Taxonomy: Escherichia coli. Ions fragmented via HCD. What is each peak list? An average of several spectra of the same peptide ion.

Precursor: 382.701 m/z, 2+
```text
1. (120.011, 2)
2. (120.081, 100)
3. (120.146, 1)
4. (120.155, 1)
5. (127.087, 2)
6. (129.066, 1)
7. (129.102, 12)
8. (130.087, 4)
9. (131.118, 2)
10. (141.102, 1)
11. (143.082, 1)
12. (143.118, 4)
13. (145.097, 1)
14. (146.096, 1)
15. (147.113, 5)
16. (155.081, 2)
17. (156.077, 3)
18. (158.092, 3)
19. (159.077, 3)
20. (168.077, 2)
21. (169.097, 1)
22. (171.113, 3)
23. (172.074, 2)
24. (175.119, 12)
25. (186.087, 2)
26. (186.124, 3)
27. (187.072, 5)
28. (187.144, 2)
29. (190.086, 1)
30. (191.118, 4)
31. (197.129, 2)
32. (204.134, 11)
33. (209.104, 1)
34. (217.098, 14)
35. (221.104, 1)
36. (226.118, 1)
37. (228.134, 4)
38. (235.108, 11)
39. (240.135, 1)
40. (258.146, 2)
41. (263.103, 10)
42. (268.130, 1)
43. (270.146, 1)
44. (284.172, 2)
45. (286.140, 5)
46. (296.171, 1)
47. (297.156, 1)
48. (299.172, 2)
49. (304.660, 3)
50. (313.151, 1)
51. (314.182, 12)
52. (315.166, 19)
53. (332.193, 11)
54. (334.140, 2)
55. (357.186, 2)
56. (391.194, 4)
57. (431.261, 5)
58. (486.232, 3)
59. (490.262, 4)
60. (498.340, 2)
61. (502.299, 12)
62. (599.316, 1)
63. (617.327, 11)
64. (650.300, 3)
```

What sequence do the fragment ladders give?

Precursor record: m/z 382.701 | charge 2+ | neutral mass 763.387 Da.

y series | from C-terminus | start H2O + H+ (19.018):
y1 147.113: +128.095 = K
y2 204.134: +57.021 = G
y3 332.193: +128.059 = Q
y4 431.261: +99.068 = V
y5 502.299: +71.038 = A
y6 617.327: +115.028 = D
Last y ion to MH+: 147.07 = F

With a proton (1.007) as the starting point, the b ladder from the N-terminus reads:
b2 263.103: +262.096 = a gap that may be D + F, or M + M (this step gives no order)
b3 334.140: +71.037 = A

So the match is FDAVQGK, and its mass works out to 763.386 Da.

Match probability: 99%
Fragment ions: {"y1 +K": 147.113, "y2 +G": 204.134, "y3 +Q": 332.193, "y4 +V": 431.261, "y5 +A": 502.299, "y6 +D": 617.327, "b2 +FD": 263.103, "b3 +A": 334.140, "y1-H2O": 129.102, "y1-NH3": 130.087, "y2-H2O": 186.124, "y3-H2O": 314.182, "y3-NH3": 315.166, "y6-H2O": 599.316, "a2": 235.108, "internal-AV-CO": 143.118, "internal-QG-CO": 158.092, "internal-DA-CO": 159.077, "internal-AV": 171.113, "internal-QG": 186.087, "internal-DA": 187.072, "internal-VQ": 228.134, "internal-DAV": 286.140, "internal-AVQ": 299.172, "immonium F": 120.081}